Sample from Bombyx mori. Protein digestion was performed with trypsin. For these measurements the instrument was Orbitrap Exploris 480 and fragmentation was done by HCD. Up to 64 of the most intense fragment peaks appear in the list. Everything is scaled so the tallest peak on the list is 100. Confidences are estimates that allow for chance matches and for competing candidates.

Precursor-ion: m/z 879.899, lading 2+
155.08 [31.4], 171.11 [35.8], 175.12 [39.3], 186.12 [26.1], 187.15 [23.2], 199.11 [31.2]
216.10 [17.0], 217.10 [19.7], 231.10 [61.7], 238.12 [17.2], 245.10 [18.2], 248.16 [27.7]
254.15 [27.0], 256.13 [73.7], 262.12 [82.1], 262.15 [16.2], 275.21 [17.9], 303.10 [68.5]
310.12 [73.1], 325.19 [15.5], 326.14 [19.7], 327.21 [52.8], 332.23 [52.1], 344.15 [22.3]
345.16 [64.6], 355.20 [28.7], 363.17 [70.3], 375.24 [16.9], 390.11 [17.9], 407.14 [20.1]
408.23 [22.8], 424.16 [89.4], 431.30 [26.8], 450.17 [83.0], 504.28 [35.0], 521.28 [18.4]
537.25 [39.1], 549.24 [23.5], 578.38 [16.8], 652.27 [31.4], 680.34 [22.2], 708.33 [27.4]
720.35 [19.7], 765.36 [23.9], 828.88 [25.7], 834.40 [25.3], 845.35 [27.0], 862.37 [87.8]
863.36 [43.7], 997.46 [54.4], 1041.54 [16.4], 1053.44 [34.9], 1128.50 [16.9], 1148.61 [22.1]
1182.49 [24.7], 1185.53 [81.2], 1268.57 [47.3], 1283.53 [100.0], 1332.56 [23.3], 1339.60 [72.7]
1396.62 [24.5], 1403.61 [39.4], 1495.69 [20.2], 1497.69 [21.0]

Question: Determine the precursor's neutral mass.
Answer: The calculation (m/z − 1.00728) × 2 returns 1757.783 Da.

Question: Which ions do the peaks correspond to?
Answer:
245.10 → b2-NH3
248.16 → y2
262.12 → b2
345.16 → b3-H2O
363.17 → b3
521.28 → y4
1053.44 → y8
1182.49 → y9
1283.53 → y10
1396.62 → y11

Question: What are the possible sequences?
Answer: FNTITEC[Carbamidomethyl]ENEC[Carbamidomethyl]LKT [0.90]

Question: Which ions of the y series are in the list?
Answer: y2, y4, y8, y9, y10 and y11.

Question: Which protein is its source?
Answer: BPTI/Kunitz inhibitor domain-containing protein (A0A8R2HTD2), residues 74 to 87.

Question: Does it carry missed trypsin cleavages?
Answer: Missed sites: 1, after K13.